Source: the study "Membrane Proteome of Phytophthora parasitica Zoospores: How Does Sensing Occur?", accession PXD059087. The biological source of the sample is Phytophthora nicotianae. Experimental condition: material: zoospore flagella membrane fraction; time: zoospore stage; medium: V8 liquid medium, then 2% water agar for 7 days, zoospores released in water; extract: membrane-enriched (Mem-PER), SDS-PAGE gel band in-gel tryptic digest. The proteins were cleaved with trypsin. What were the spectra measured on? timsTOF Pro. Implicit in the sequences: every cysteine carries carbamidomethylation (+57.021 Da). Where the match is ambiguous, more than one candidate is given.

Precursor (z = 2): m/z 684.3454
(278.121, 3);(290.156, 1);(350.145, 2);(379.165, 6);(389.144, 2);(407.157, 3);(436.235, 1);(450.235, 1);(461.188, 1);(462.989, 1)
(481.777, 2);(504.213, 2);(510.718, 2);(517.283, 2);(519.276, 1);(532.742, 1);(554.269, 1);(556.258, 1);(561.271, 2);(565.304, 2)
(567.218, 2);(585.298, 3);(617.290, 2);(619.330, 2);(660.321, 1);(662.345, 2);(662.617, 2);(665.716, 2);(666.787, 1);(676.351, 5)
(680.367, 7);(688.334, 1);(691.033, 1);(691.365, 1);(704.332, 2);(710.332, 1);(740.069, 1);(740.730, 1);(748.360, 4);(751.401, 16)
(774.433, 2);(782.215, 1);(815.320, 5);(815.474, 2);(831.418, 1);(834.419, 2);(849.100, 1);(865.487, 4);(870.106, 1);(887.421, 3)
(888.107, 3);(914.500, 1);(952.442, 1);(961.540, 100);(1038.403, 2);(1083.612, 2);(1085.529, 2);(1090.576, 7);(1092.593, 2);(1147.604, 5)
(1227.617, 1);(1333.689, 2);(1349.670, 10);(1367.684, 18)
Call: GYGEPIAYEGALK (high, 99%)
Mods: none; Elemental formula: C63H94N14O20; Monoisotopic mass: 1366.6769 Da; Precursor mass error: -0.5 ppm; Residues the ladder does not order: G1-Y2, Y8-K13
Marked peaks: y6 (680.367), y7 (751.401), y9 (961.540), y10 (1090.576), y11 (1147.604), b4 (407.157), b5 (504.213), b6 (617.290), b7 (688.334), y6-H2O (662.345), y11-H2O^2 (565.304), b4-H2O (389.144), a4 (379.165), prec (1367.684)